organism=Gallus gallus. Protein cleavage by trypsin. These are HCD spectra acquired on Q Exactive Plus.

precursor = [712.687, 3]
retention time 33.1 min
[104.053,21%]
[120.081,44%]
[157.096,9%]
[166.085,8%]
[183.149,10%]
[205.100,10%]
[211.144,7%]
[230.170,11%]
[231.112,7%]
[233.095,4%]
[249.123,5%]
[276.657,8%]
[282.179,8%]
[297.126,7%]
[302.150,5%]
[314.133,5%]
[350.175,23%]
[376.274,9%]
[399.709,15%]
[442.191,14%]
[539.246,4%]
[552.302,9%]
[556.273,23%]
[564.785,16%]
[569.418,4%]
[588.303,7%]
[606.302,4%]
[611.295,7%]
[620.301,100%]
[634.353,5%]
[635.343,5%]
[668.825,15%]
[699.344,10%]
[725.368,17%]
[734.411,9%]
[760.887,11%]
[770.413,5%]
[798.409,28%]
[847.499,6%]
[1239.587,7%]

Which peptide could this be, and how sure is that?
1. [TMT6plex]-GAGHM[Oxidation]VPTDQPLAAFTMF	0.99

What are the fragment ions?
y1 +F 166.085
y2 +M 297.126
b4 552.302
b4++ 276.657
b5 +M[Oxidation] 699.344
b5++ 350.175
b6 +V 798.409
b6++ 399.709
b9++ +PTD 556.273
b10 +Q 1239.587
b10++ 620.301
b11++ +P 668.825
b12++ +L 725.368
b13++ +A 760.887
b5-CH4SO 635.343
b6-CH4SO 734.411
b10-H2O++ 611.295
a6 770.413
internal PL-CO 183.149
internal TM-CO 205.100
internal PL 211.144
internal FT-H2O 231.112
internal TM 233.095
internal FT 249.123
internal PLA 282.179
internal PTD 314.133
internal PTDQ 442.191
internal PTDQP 539.246
imm. M 104.053
imm. F 120.081
cleaved tag 230.170

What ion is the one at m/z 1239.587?
m/z 1239.587 is due to b10, that is, the first 10 residues (GAGHMVPTDQ), charge 1+.

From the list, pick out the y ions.
y1 and y2.

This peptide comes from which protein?
Lysosomal protective protein (CTSA, A0A8V0YMN1), residues 1102 to 1119.

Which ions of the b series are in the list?
b4, b5, b6, b9, b10, b11, b12 and b13.